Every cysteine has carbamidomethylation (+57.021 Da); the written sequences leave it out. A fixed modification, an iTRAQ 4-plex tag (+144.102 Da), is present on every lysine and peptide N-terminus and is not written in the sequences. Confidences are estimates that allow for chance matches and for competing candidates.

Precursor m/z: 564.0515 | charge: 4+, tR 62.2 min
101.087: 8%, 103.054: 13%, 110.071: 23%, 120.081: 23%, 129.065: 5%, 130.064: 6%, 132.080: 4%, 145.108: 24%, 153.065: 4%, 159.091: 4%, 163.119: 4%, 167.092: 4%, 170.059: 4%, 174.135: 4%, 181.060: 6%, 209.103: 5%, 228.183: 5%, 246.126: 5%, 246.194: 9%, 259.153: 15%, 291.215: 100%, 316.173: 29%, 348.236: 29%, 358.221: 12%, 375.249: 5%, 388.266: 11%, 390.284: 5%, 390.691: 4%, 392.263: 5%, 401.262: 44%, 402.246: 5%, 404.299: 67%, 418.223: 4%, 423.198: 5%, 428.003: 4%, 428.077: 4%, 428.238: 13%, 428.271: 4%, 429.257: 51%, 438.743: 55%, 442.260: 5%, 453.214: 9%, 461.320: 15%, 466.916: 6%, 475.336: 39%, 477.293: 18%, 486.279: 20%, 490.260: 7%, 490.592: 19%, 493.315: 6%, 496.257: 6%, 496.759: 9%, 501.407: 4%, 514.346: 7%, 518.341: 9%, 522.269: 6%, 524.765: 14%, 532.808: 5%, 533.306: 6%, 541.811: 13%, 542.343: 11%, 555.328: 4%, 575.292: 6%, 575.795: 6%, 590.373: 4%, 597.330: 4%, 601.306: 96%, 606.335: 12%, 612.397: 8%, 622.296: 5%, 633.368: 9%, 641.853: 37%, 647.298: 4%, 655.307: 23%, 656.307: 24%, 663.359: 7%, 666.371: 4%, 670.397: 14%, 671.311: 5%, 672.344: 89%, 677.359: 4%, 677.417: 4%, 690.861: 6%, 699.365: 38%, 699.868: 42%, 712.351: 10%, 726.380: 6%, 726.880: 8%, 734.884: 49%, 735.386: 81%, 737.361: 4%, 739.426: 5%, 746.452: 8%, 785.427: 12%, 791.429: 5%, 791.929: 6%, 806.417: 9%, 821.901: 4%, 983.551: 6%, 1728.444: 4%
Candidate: NVQDAIADAEQRGEHALK
How sure: confident
Mods: only the fixed ones | Formula: C89[13C]6H157N29[15N]2O32 | Calculated monoisotopic mass: 2252.1753 Da | Precursor error: +0.7 ppm | Backbone bonds with an ion: 14 of 17 | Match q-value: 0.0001 | Neutral mass: 2252.177 Da
Fragment assignments:
mz,ion
291.215,y1
601.306,b4
672.344,b5
735.386,y12++ M+1
404.299,y2
734.884,y12++
699.868,y11++ M+1
475.336,y3
699.365,y11++
641.853,y10++
145.108,whole tag
110.071,imm. H
486.279,b3
259.153,b1
428.238,y10+++
541.811,y8++
358.221,b2
785.427,b6
606.335,y9++
612.397,y4
490.260,y12+++
791.929,y13++ M+1
533.306,y8-H2O++ M+1
791.429,y13++
209.103,HA internal
532.808,y8-H2O++
597.330,y9-H2O++

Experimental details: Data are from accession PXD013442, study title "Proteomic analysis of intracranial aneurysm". The biological source of the sample is Homo sapiens. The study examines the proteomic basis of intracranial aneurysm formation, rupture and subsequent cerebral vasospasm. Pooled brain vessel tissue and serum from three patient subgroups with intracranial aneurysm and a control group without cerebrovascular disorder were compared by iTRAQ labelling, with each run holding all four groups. Sample conditions: material: brain vessel tissue; groups in itraq mix: control and three intracranial aneurysm subgroups (pooled). Cleaved with trypsin. These are HCD spectra acquired on LTQ Orbitrap.